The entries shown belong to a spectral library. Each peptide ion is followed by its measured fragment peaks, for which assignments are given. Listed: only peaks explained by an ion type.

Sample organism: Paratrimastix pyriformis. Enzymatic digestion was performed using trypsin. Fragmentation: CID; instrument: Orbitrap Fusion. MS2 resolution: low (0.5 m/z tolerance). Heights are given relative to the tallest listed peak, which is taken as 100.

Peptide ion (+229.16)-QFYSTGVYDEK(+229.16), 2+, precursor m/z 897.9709
<pre>
330.25,7 <a1>
358.26,26 <b1>
376.25,21 <y1>
477.25,8 <a2>
505.24,100 <y2 or b2>
620.29,11 <y3>
668.29,26 <b3>
755.29,13 <b4>
783.30,25 <y4>
828.44,5 <a5>
838.31,6 <b5-H2O>
856.22,7 <b5>
889.37,38 <precursor-H2O²⁺>
913.53,7 <b6>
939.36,15 <y6>
1012.56,17 <b7>
1040.54,9 <y7>
1127.62,21 <y8>
1157.62,6 <b8-H2O>
1175.63,6 <b8>
1290.76,56 <y9>
1437.84,13 <y10>
</pre>
Estimated probability: 99%

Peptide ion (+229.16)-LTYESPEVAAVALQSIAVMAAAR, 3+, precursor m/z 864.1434
<pre>
246.26,3 <y2>
317.35,15 <y3>
388.30,24 <y4>
389.36,6 <y4 iso1>
519.20,37 <y5>
520.31,11 <y5 iso1>
610.60,33 <b9²⁺>
618.32,37 <y6>
619.34,11 <y6 iso1>
689.32,32 <y7>
690.25,15 <y7 iso1>
695.69,79 <b11²⁺>
731.14,100 <b12²⁺>
736.34,6 <b4>
787.71,58 <b13²⁺>
802.47,20 <y8>
803.45,11 <y8 iso1>
823.41,4 <b5>
886.28,22 <b15-H2O²⁺>
889.54,29 <y9>
890.59,14 <y9 iso1>
895.39,58 <b15²⁺>
942.90,74 <b16-H2O²⁺>
951.46,5 <b16²⁺>
1000.61,5 <y10-NH3>
1017.71,32 <y10>
1018.71,14 <y10 iso1>
1049.54,4 <b7>
1102.58,41 <b19²⁺>
1130.67,9 <y11>
1148.80,4 <b8>
1201.82,10 <y12>
1202.82,4 <y12 iso1>
1219.77,5 <b9>
1290.82,5 <b10>
1291.79,5 <b10 iso1>
1389.89,6 <b11>
1390.95,7 <b11 iso1>
</pre>
Estimated probability: 99%

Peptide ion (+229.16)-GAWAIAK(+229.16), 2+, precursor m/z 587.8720
<pre>
259.22,5 <a1>
287.29,22 <b1>
330.31,28 <a2>
358.28,59 <b2>
376.33,48 <y1>
377.30,2 <y1 iso1>
447.33,100 <y2>
448.28,6 <y2 iso1>
516.32,25 <a3>
543.50,4 <y3-NH3>
544.34,75 <b3>
545.28,5 <b3 iso1>
560.39,72 <y3>
578.82,22 <precursor-H2O²⁺>
615.31,87 <b4>
616.41,7 <b4 iso1>
631.42,76 <y4>
632.40,6 <y4 iso1>
700.39,11 <a5>
728.42,71 <b5>
729.47,6 <b5 iso1>
771.51,2 <a6>
799.47,40 <b6>
817.60,86 <y5>
888.53,18 <y6>
</pre>
Estimated probability: 99%

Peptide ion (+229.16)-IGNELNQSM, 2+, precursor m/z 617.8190
<pre>
237.19,20 <y2>
343.26,3 <b1>
347.16,3 <y3-H2O>
365.21,7 <y3>
462.23,4 <y4-NH3>
479.24,13 <y4>
514.28,2 <b3>
592.21,5 <y5>
608.99,100 <precursor-H2O²⁺>
643.34,8 <b4>
756.41,27 <b5>
757.41,2 <b5 iso1>
870.53,20 <b6>
892.36,3 <y8>
998.54,46 <b7>
999.44,4 <b7 iso1>
1067.60,3 <b8-H2O>
1068.63,4 <b8-NH3>
1085.62,4 <b8>
</pre>
Estimated probability: 99%